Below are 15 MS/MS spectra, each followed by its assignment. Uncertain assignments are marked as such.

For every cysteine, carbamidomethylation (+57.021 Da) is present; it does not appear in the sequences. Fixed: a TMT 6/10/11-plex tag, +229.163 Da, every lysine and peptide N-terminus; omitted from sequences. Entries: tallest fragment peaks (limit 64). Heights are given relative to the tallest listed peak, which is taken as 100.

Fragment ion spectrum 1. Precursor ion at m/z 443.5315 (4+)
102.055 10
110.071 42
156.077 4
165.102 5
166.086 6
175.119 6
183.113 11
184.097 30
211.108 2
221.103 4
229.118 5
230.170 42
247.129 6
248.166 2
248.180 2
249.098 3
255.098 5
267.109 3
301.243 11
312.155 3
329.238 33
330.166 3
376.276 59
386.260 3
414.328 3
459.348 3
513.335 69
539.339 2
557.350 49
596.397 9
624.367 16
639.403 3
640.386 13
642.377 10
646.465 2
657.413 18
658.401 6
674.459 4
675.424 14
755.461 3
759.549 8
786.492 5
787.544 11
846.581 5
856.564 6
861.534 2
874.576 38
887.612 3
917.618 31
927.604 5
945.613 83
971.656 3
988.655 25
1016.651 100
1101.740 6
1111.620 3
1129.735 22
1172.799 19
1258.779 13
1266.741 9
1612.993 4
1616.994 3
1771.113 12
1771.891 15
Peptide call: KSISAALEHK, confident
Mods: only the fixed ones | Cleavages seen: 8 of 9 | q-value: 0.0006
Assignments: 376.276 (y1), 513.335 (y2), 642.377 (y3), 755.461 (y4), 674.459 (b2), 787.544 (b3), 874.576 (b4), 945.613 (b5), 1016.651 (b6), 1129.735 (b7), 1258.779 (b8), 624.367 (y3-H2O), 856.564 (b4-H2O), 927.604 (b5-H2O), 646.465 (a2), 759.549 (a3), 846.581 (a4), 917.618 (a5), 988.655 (a6), 1101.740 (a7), 1771.113 (precursor), 249.098 (EH-H2O internal), 267.109 (EH internal), 102.055 (E immonium), 110.071 (H immonium), 230.170 (tag ion)

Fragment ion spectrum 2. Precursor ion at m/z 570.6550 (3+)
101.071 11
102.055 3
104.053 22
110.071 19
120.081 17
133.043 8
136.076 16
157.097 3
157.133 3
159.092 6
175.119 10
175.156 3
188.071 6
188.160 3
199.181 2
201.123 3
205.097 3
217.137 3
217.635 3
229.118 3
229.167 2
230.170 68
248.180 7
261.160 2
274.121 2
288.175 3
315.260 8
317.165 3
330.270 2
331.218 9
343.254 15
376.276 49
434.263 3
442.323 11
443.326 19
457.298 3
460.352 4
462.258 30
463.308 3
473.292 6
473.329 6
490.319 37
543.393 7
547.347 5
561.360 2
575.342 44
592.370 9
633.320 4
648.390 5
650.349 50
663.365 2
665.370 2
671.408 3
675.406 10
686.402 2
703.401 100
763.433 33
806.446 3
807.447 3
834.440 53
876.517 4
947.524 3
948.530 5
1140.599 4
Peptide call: TMLQMILCNK, confident
Mods: only the fixed ones | Cleavages seen: 9 of 9 | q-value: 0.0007
Assignments: 376.276 (y1), 490.319 (y2), 650.349 (y3), 763.433 (y4), 876.517 (y5), 331.218 (b1), 462.258 (b2), 575.342 (b3), 703.401 (b4), 834.440 (b5), 947.524 (b6), 473.292 (y2-NH3), 633.320 (y3-NH3), 317.165 (y3-NH3^2+), 434.263 (a2), 547.347 (a3), 675.406 (a4), 806.446 (a5), 274.121 (LC internal), 101.071 (Q immonium), 104.053 (M immonium), 133.043 (C(cam) immonium), 230.170 (tag ion), 807.447 (a5 M+1)

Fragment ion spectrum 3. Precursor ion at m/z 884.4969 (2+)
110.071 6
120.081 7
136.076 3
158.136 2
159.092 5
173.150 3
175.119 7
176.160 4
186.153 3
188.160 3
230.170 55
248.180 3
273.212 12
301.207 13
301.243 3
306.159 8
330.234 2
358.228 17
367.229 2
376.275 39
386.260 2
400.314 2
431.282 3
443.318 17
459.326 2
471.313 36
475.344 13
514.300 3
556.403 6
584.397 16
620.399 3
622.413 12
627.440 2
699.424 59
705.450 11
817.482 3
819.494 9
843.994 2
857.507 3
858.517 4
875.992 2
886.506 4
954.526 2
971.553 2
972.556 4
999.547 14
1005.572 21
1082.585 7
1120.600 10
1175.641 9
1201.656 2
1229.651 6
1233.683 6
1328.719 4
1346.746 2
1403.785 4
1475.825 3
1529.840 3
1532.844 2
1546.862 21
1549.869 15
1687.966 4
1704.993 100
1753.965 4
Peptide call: AGLIDWNM[Oxidation]FVK, confident
Mods: oxidation on M8 | Cleavages seen: 9 of 10 | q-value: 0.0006
Assignments: 376.275 (y1), 475.344 (y2), 622.413 (y3), 301.207 (b1), 358.228 (b2), 471.313 (b3), 584.397 (b4), 699.424 (b5), 999.547 (b7), 705.450 (y4-CH4SO), 819.494 (y5-CH4SO), 1005.572 (y6-CH4SO), 1120.600 (y7-CH4SO), 1233.683 (y8-CH4SO), 1403.785 (y10-CH4SO), 1082.585 (b8-CH4SO), 1229.651 (b9-CH4SO), 1328.719 (b10-CH4SO), 273.212 (a1), 330.234 (a2), 443.318 (a3), 556.403 (a4), 971.553 (a7), 875.992 (precursor-NH3^2+), 120.081 (F immonium), 159.092 (W immonium), 230.170 (tag ion)

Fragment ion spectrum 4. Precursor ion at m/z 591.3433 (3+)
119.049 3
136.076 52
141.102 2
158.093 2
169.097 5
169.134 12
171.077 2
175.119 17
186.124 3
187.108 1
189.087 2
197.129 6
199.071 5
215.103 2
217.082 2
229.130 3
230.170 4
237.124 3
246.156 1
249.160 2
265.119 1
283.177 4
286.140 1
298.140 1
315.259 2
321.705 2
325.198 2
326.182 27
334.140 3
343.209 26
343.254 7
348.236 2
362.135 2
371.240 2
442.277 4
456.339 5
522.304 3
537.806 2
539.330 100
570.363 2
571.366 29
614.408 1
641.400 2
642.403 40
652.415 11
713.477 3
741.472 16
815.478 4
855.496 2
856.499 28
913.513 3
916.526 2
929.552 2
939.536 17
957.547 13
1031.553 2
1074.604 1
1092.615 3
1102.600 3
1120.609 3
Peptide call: LLDAVDTYIPVPAR, confident
Mods: only the fixed ones | Cleavages seen: 13 of 13 | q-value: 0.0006
Assignments: 175.119 (y1), 246.156 (y2), 343.209 (y3), 442.277 (y4), 539.330 (y5), 652.415 (y6), 815.478 (y7), 916.526 (y8), 1031.553 (y9), 343.254 (b1), 456.339 (b2), 571.366 (b3), 642.403 (b4), 741.472 (b5), 856.499 (b6), 957.547 (b7), 1120.609 (b8), 158.093 (y1-NH3), 229.130 (y2-NH3), 325.198 (y3-H2O), 326.182 (y3-NH3), 522.304 (y5-NH3), 939.536 (b7-H2O), 1102.600 (b8-H2O), 315.259 (a1), 614.408 (a4), 713.477 (a5), 929.552 (a7), 1092.615 (a8), 141.102 (PA-CO internal), 169.097 (PA internal), 169.134 (PV-CO internal), 187.108 (VD-CO internal), 189.087 (DT-CO internal), 197.129 (PV internal), 199.071 (DT-H2O internal), 215.103 (VD internal), 217.082 (DT internal), 237.124 (TY-CO internal), 265.119 (TY internal), 286.140 (DAV internal), 136.076 (Y immonium), 230.170 (tag ion)

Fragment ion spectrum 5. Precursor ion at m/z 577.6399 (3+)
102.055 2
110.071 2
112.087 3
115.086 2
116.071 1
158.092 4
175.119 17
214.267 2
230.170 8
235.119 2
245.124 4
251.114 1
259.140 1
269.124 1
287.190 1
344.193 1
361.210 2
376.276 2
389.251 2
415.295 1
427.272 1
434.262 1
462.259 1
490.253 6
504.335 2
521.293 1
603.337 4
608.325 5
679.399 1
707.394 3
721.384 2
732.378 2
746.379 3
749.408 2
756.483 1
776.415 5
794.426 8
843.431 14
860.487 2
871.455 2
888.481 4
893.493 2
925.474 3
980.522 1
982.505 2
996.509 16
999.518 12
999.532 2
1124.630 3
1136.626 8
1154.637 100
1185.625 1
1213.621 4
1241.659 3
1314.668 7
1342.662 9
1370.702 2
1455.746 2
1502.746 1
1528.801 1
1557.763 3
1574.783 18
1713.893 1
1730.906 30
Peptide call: MELERPGGNEITR, confident
Mods: only the fixed ones | Cleavages seen: 10 of 12 | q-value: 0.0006
Assignments: 175.119 (y1), 389.251 (y3), 746.379 (y7), 843.431 (y8), 999.532 (y9), 1241.659 (y11), 1370.702 (y12), 361.210 (b1), 490.253 (b2), 603.337 (b3), 732.378 (b4), 888.481 (b5), 1213.621 (b9), 1342.662 (b10), 1455.746 (b11), 158.092 (y1-NH3), 259.140 (y2-NH3), 982.505 (y9-NH3), 871.455 (b5-NH3), 462.259 (a2), 860.487 (a5), 1185.625 (a9), 1314.668 (a10), 1730.906 (precursor), 102.055 (E immonium), 112.087 (R-NH3 immonium), 230.170 (tag ion)

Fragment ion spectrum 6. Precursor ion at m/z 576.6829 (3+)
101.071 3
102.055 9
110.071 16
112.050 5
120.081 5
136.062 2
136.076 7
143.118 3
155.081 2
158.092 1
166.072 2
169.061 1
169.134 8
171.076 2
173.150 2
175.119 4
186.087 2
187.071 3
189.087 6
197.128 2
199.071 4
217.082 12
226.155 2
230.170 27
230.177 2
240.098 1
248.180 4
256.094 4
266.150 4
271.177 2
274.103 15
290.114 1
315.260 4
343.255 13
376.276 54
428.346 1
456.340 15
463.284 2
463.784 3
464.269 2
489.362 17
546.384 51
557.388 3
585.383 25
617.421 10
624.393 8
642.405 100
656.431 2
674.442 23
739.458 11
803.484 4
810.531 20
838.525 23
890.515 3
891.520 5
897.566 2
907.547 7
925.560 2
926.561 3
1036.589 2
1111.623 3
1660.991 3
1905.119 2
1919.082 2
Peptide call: not identified

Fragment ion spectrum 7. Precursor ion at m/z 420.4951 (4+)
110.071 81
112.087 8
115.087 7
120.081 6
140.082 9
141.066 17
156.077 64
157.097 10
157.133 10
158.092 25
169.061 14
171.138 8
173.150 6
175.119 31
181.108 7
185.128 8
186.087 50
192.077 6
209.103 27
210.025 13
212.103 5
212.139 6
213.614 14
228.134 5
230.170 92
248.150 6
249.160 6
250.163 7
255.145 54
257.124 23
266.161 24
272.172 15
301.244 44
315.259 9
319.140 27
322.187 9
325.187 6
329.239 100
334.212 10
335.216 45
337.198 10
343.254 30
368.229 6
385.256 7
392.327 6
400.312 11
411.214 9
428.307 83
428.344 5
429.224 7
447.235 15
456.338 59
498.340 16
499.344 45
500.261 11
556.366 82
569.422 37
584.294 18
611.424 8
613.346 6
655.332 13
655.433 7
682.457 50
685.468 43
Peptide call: no reliable match

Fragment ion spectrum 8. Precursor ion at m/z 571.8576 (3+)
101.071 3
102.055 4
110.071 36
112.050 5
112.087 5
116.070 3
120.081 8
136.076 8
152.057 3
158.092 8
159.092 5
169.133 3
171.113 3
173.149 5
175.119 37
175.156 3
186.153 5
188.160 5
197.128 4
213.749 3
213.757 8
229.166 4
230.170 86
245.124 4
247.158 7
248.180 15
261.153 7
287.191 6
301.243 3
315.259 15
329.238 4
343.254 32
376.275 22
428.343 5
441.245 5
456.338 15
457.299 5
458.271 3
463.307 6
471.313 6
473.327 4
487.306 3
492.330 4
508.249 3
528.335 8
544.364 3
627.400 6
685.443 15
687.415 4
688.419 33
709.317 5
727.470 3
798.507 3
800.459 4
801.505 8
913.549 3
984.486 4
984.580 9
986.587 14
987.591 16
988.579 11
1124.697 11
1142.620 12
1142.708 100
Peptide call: no confident match

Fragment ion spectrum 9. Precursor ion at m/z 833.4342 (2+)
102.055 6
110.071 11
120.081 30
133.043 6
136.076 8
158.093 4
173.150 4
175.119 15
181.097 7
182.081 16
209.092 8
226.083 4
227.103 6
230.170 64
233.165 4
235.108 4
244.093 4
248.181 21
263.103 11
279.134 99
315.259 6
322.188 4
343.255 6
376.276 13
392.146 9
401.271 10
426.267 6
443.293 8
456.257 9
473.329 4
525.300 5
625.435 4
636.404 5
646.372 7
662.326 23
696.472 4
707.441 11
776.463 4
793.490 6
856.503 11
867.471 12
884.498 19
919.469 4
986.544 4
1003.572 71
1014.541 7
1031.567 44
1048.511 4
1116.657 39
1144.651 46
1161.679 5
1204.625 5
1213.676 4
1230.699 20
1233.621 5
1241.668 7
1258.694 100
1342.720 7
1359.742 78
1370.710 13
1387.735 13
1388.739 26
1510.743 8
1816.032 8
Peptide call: not identified

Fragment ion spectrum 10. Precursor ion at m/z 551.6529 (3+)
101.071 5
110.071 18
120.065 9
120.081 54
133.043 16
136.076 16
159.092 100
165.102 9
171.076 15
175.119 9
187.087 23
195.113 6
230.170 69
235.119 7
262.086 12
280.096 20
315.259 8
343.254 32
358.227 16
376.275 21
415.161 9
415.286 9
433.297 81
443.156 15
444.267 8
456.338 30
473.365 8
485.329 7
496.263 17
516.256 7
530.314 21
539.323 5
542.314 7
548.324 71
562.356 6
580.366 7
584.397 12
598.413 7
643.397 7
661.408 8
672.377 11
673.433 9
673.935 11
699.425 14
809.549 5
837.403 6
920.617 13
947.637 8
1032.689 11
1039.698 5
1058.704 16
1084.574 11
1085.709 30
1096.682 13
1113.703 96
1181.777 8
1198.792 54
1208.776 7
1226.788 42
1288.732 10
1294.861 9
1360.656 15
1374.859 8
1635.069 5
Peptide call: none found

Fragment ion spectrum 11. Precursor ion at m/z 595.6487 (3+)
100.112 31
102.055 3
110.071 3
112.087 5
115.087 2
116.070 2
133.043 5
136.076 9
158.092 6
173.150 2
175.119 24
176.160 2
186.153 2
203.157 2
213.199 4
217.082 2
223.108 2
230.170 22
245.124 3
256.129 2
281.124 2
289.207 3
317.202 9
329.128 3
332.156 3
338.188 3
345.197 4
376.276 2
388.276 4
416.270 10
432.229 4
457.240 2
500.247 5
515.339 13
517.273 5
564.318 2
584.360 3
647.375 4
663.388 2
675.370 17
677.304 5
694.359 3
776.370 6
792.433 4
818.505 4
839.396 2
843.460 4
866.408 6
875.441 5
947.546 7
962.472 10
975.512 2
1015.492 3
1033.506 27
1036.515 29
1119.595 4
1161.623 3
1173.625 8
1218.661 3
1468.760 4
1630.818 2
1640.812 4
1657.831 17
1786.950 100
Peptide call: no peptide assigned

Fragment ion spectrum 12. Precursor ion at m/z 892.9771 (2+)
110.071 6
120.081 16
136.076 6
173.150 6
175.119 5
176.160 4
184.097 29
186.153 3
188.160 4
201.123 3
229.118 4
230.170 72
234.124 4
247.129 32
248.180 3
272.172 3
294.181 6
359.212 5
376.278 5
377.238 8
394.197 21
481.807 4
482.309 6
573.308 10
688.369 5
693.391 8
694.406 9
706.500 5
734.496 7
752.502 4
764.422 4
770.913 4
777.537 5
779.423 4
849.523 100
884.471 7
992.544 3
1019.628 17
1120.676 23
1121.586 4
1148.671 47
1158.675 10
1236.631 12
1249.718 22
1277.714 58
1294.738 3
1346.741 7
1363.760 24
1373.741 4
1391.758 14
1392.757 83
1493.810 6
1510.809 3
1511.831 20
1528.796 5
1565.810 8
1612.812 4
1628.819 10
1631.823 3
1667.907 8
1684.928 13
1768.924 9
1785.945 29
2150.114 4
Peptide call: no peptide assigned

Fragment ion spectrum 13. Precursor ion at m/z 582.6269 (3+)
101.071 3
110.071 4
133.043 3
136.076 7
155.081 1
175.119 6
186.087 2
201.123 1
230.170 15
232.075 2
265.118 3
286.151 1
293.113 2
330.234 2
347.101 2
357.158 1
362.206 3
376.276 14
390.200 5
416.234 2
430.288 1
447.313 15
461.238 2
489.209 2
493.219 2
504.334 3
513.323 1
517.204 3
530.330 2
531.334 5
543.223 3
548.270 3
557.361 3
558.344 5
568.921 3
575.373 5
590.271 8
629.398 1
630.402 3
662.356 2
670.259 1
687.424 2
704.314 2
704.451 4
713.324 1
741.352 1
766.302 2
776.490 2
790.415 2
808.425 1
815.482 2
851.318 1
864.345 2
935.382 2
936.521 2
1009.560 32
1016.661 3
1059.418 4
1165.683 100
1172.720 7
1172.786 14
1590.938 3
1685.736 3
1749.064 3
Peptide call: no reliable match

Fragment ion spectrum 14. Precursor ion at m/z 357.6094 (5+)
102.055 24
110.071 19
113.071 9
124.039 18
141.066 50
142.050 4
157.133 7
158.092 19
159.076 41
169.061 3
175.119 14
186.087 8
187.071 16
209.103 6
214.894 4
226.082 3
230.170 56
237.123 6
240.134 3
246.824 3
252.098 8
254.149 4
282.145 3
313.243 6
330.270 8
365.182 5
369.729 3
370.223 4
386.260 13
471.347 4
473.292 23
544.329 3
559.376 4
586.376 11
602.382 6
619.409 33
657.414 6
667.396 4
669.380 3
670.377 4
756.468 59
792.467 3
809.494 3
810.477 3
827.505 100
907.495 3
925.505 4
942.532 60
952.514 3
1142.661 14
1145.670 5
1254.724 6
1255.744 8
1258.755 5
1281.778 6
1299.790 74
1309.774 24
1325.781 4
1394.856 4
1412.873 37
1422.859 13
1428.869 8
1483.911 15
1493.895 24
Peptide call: no confident match

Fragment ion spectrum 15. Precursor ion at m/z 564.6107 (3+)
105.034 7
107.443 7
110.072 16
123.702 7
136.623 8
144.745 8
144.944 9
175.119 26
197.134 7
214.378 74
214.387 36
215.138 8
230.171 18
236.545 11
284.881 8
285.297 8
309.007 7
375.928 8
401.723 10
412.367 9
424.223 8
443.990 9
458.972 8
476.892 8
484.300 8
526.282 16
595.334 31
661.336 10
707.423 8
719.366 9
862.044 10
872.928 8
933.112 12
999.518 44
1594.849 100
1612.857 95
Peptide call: unassigned

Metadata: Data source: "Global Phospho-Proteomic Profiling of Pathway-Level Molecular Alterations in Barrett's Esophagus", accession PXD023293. The origin of the sample is Homo sapiens. The enzyme used for digestion was trypsin. Tandem mass spectra were obtained on Q Exactive HF-X. Note that fragments of known charge are reported as if singly charged.